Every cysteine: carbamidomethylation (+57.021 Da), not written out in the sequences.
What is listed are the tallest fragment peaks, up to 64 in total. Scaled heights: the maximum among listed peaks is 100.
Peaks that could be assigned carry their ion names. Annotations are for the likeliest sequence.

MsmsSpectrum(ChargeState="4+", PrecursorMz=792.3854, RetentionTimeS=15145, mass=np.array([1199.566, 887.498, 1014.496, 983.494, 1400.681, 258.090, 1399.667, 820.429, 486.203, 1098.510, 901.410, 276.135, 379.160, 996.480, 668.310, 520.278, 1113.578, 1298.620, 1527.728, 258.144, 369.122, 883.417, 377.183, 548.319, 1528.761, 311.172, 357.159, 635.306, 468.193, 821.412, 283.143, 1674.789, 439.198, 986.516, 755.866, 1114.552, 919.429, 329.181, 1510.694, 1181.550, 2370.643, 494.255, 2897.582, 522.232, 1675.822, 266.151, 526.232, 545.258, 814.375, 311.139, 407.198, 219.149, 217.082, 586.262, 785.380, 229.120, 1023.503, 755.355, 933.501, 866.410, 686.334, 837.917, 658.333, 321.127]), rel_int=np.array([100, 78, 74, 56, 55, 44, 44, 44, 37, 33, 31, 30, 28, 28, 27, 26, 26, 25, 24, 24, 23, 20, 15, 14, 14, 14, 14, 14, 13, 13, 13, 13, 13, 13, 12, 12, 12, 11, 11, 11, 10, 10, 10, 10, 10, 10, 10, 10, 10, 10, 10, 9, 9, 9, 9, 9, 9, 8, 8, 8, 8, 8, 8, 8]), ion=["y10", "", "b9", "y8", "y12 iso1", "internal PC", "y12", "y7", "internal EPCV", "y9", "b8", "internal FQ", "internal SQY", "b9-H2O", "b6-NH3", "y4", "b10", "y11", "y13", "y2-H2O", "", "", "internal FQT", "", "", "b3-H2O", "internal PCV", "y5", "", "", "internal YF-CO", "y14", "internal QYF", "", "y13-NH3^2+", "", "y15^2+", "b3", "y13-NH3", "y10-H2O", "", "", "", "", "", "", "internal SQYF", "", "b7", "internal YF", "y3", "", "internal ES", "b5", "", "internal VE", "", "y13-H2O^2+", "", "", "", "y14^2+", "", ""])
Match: AKEPCVESLVSQYFQTVTDYGKDLMEK picked at isotope +1 (prob. 0.90)
Molecular formula: C139H217N33O47S2
Monoisotopic mass: 3164.5046 Da
Matched intensity: 74%
Protein match: Apolipoprotein A-II (APOA2, P02652)
Residues: 25-51
Neutral mass: 3165.512 Da (M+1 peak)

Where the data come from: In terms of species, the sample is from Homo sapiens. Sample conditions: material: colon mucosa biopsy; clinical group: rheumatoid arthritis, gastrointestinal healthy; method: label-free LC-MS/MS, Q Exactive Plus, positive DDA. Fragmentation was carried out by HCD.